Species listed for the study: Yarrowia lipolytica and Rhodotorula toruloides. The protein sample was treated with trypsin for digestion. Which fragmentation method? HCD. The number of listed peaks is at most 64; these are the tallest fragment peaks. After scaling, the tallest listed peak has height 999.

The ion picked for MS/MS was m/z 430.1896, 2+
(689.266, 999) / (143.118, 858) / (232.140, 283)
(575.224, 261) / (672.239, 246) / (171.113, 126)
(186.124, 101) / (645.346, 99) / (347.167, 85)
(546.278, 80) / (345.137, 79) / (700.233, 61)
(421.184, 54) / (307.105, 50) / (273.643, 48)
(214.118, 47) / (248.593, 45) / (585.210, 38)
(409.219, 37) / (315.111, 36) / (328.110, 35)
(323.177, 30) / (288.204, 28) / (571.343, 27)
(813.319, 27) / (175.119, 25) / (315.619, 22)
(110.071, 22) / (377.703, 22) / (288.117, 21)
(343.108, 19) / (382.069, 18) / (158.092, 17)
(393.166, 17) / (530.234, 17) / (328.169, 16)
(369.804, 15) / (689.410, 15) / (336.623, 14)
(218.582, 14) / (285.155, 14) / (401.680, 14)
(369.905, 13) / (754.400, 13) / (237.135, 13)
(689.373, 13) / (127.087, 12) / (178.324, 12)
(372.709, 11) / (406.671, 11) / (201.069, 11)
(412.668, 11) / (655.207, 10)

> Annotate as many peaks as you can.
143.12 (a(2)) | 158.09 (y(1)-NH3) | 171.11 (b(2)) | 175.12 (y(1)) | 232.14 (y(2)) | 285.16 (b(3)) | 288.12 (y(4)^2) | 315.11 (internal-NC[Nethylmaleimide]-CO) | 336.62 (y(5)-NH3^2) | 343.11 (internal-NC[Nethylmaleimide]) | 345.14 (y(5)^2) | 347.17 (y(3)) | 393.17 (y(6)-NH3^2) | 401.68 (y(6)^2) | 421.18 (p-H2O^2) | 575.22 (y(4)) | 672.24 (y(5)-NH3) | 689.27 (y(5))

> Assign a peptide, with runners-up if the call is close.
- GLNC[Nethylmaleimide]DGR, probability 0.99

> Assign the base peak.
What appears at m/z 689.266 is y(5), namely the last 5 residues (NCDGR), charge 1+.